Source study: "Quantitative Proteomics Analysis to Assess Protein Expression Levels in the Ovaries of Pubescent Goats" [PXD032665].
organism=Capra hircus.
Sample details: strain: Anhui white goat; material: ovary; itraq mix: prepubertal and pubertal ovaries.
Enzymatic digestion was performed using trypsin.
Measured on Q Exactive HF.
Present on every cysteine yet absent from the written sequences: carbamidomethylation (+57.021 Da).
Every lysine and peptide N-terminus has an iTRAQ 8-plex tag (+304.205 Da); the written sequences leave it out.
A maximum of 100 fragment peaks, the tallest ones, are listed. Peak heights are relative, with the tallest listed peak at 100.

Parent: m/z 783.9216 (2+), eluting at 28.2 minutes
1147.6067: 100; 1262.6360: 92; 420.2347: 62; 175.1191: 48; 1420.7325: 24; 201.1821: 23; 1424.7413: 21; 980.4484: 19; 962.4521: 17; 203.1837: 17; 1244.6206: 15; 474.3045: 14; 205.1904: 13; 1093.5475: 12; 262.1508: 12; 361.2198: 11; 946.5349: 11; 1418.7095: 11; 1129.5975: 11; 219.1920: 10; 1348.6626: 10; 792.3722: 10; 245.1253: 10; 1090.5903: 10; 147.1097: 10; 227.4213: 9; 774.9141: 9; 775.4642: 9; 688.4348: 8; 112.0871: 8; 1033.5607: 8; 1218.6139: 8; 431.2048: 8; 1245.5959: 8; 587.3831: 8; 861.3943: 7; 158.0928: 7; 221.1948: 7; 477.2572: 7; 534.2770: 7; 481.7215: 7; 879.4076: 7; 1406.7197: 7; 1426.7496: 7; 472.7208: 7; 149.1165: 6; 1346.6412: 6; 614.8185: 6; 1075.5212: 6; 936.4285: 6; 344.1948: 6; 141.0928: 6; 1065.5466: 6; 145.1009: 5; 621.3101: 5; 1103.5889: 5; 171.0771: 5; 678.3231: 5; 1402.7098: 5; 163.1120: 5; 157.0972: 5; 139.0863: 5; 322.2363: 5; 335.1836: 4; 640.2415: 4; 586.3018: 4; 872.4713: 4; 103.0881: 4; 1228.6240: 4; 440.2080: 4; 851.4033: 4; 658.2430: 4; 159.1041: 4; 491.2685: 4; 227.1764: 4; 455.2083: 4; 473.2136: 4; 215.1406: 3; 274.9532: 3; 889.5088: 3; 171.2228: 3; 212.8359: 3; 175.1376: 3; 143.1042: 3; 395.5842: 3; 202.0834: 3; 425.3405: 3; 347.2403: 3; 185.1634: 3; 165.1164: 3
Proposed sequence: DGGSGNSTIIVSR
Conf.: 99%
Formula: C57[13C]7H111N20[15N]O24; Precursor mass error: -1.9 ppm; Intensity explained: 51%; Cleavages seen: 12 of 12; Protein match: HECT-type E3 ubiquitin transferase (HUWE1, A0A452FFI7); Position in protein: 2329-2341; Species: Capra hircus; Observed mass: 1565.829 Da
Interpreted peaks:
mz,ion
175.1191,y1
262.1508,y2
361.2198,y3
474.3045,y4
587.3831,y5
688.4348,y6
775.4642,y7
889.5088,y8
946.5349,y9
1033.5607,y10
1090.5903,y11
1147.6067,y12
420.2347,b1
477.2572,b2
534.2770,b3
621.3101,b4
678.3231,b5
792.3722,b6
879.4076,b7
980.4484,b8
1093.5475,b9
158.0928,y1-NH3
245.1253,y2-NH3
344.1948,y3-NH3
872.4713,y8-NH3
1129.5975,y12-H2O
861.3943,b7-H2O
962.4521,b8-H2O
1075.5212,b9-H2O
1065.5466,a9
774.9141,precursor-H2O(2+)
202.0834,int NS
215.1406,int TI
227.1764,int II
112.0871,R-NH3 immonium